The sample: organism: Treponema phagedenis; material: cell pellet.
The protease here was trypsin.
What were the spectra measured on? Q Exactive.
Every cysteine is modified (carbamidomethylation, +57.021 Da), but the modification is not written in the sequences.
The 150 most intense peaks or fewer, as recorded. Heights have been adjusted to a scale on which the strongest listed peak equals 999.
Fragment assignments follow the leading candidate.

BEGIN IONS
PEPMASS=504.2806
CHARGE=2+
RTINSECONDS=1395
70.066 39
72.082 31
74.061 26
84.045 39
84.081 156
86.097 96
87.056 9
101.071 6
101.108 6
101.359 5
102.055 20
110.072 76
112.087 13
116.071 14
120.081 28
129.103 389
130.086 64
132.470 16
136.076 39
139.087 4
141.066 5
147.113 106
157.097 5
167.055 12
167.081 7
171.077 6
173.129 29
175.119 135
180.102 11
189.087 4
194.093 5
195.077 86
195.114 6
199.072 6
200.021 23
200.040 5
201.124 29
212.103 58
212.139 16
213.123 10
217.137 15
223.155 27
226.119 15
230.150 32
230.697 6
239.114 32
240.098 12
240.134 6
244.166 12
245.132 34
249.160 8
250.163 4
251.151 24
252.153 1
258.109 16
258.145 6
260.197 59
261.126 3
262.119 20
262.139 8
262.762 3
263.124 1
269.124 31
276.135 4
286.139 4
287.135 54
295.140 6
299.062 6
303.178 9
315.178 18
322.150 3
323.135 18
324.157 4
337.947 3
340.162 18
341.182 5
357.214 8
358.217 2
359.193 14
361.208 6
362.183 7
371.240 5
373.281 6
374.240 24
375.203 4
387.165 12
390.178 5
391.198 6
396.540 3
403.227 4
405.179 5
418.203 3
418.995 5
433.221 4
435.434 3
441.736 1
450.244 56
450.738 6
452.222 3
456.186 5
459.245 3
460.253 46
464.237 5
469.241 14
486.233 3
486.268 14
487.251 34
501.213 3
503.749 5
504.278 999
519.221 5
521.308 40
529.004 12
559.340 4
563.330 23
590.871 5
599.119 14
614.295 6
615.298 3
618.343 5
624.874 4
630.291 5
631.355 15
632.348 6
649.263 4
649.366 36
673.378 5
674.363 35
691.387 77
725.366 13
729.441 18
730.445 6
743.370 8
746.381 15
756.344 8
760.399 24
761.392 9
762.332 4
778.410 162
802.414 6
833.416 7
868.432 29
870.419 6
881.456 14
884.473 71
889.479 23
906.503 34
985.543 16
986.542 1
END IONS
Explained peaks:
  147.11 y1 +K
  260.20 y2 +L
  374.24 y3 +N
  521.31 y4 +F
  649.37 y5 +Q
  778.41 y6 +E
  906.50 y7 +K
  230.15 b2 +TK
  359.19 b3 +E
  487.25 b4 +Q
  129.10 y1-H2O
  130.09 y1-NH3
  357.21 y3-NH3
  760.40 y6-H2O
  889.48 y7-NH3
  212.14 b2-H2O
  213.12 b2-NH3
  341.18 b3-H2O
  469.24 b4-H2O
  74.06 a1
  504.28 parent^2
  375.20 internal-FNL
  387.17 internal-EQF-H2O
  390.18 internal-QFN
  405.18 internal-EQF
  519.22 internal-EQFN
  84.05 imm(E-H2O)
  84.08 imm(K-NH3)
  86.10 imm(L/I)
  87.06 imm(N)
  101.07 imm(Q)
  101.11 imm(K)
  102.06 imm(E)
  120.08 imm(F)
  358.22 y3-NH3 M+1
Plausible peptides:
1. TKEQFNLK (very high)
Monoisotopic mass: 1006.5447 Da; Matched intensity: 59%; Backbone bonds with an ion: 7 of 7; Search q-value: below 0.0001; Precursor neutral mass: 1006.547 Da; Stretches of unproven order: none